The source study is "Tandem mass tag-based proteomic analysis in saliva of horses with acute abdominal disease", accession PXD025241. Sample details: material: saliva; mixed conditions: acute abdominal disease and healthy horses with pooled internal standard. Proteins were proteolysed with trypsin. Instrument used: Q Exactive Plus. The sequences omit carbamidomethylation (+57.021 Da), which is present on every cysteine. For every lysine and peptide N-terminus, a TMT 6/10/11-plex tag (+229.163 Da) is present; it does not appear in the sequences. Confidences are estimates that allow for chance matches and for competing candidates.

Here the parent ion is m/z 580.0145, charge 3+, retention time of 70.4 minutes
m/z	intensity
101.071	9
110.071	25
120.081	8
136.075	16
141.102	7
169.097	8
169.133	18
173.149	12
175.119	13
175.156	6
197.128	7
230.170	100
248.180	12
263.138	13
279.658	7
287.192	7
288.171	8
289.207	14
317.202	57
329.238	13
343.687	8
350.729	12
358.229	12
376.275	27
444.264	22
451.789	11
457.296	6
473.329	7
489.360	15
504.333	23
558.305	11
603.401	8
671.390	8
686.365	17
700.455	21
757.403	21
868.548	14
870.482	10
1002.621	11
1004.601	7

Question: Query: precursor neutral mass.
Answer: Computed: 1737.022 Da. Method: (m/z − 1.00728) × 3.

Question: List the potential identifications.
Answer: VN(deam)NQALPAPVQK - fairly confident

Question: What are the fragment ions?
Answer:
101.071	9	immonium Q
110.071	25	none
120.081	8	none
136.075	16	none
141.102	7	none
169.097	8	none
169.133	18	none
173.149	12	none
175.119	13	none
175.156	6	none
197.128	7	none
230.170	100	whole tag
248.180	12	none
263.138	13	none
279.658	7	none
287.192	7	none
288.171	8	none
289.207	14	none
317.202	57	none
329.238	13	b1
343.687	8	none
350.729	12	y4++
358.229	12	none
376.275	27	y1
444.264	22	b2
451.789	11	none
457.296	6	none
473.329	7	none
489.360	15	none
504.333	23	y2
558.305	11	b3
603.401	8	y3
671.390	8	none
686.365	17	b4
700.455	21	y4
757.403	21	b5
868.548	14	y6
870.482	10	b6
1002.621	11	none
1004.601	7	none

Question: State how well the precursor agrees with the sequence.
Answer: The theoretical m/z is 580.0136, which gives an error of +1.5 ppm.